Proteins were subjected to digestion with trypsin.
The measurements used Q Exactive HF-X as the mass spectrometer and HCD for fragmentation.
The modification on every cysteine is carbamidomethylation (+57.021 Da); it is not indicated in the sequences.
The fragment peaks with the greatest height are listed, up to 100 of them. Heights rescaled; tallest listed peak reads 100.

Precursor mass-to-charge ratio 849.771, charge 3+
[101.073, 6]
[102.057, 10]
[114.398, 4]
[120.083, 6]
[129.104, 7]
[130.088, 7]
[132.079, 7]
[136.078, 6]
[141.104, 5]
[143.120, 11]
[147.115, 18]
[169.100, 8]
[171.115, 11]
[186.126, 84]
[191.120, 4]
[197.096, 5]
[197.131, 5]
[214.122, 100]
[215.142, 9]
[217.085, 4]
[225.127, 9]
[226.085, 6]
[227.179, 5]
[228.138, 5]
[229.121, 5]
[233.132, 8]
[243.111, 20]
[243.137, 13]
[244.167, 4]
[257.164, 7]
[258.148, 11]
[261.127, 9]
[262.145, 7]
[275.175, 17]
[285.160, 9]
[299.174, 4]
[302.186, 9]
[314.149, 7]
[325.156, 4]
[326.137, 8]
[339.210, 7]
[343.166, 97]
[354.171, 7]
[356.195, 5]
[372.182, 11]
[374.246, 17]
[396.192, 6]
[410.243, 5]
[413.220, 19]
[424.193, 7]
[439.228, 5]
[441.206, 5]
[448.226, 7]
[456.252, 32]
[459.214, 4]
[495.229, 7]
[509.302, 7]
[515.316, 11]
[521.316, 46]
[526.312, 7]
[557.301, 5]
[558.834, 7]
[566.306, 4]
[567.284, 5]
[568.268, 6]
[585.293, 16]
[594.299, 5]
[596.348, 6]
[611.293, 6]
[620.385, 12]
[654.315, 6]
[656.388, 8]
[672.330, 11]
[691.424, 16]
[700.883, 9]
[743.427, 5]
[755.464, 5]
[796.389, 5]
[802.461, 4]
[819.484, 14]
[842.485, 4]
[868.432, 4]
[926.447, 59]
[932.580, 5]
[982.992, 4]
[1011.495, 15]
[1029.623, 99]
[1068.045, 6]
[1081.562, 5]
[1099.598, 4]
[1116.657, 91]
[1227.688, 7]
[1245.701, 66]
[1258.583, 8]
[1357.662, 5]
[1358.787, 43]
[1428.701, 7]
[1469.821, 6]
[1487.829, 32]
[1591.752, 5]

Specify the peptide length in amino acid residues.
It has 21 residues.

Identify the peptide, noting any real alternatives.
VANQIGIPYYAVNFEKEYWDK (prob. 99%)

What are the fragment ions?
101.073 is immonium Q; 102.057 is immonium E; 120.083 is immonium F; 129.104 is y1-H2O+; 130.088 is y1-NH3+; 136.078 is immonium Y; 143.120 is a2+; 147.115 is y1+; 171.115 is b2+; 257.164 is a3+; 262.145 is y2+; 285.160 is b3+; 396.192 is b4-NH3+; 413.220 is b4+; 448.226 is y3+; 526.312 is b5+; 566.306 is b6-NH3+; 611.293 is y4+; 796.389 is y12++; 868.432 is y6+; 926.447 is y14++; 982.992 is y15++; 1011.495 is y16++; 1068.045 is y17++; 1258.583 is y9+; 1357.662 is y10+; 1428.701 is y11+

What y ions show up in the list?
y1, y2, y3, y4, y6, y9, y10, y11, y12, y14, y15, y16 and y17.

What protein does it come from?
tRNA-specific 2-thiouridylase MnmA (mnmA, A0A1D2KJ03, Brochothrix thermosphacta), residues 64 to 84.

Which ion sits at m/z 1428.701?
Identity of m/z 1428.701: y11+ - the last 11 residues (AVNFEKEYWDK), charge 1+.